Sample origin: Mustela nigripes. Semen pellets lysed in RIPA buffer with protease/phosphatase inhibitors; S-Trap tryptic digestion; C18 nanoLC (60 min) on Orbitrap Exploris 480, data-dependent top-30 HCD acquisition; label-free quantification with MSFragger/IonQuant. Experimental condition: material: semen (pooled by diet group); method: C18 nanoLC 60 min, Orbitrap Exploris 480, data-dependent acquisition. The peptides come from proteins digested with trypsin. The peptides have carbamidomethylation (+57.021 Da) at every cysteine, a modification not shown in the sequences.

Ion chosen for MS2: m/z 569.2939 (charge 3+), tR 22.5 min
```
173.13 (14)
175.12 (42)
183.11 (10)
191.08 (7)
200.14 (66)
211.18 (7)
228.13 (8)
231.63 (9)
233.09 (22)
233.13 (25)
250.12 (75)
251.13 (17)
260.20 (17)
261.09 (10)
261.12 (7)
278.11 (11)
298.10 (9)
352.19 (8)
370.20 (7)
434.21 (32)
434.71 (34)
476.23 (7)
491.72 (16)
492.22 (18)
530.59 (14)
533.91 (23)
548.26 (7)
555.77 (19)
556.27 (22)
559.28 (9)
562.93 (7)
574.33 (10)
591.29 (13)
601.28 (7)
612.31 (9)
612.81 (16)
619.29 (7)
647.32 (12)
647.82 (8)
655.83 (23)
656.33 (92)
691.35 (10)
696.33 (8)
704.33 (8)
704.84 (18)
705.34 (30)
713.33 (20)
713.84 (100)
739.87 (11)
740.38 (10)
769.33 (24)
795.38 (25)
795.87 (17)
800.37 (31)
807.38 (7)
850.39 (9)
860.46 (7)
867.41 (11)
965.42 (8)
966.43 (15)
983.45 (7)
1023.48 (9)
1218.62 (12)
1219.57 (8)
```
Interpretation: NIPYTEQLKDEDLK (high, 90%)
PTMs: none; Elemental formula: C75H120N18O27; Intensity explained: 12%; Bonds covered: 6 of 13; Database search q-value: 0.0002; Protein: Membrane-spanning 4-domains subfamily A member 14 (MS4A14, A0A8U0N6J8); Protein positions: 306-319; Order not shown by the fragments: N1-I2, T5-Q7, L8-K9, D10-D12, L13-K14
Fragment ions: 200.14 (a2), 260.20 (y2), 1218.62 (y10), 739.87 (y12^2+), 691.35 (y11^2+), 228.13 (b2), 619.29 (y5), 601.28 (y5-H2O), 860.46 (y7)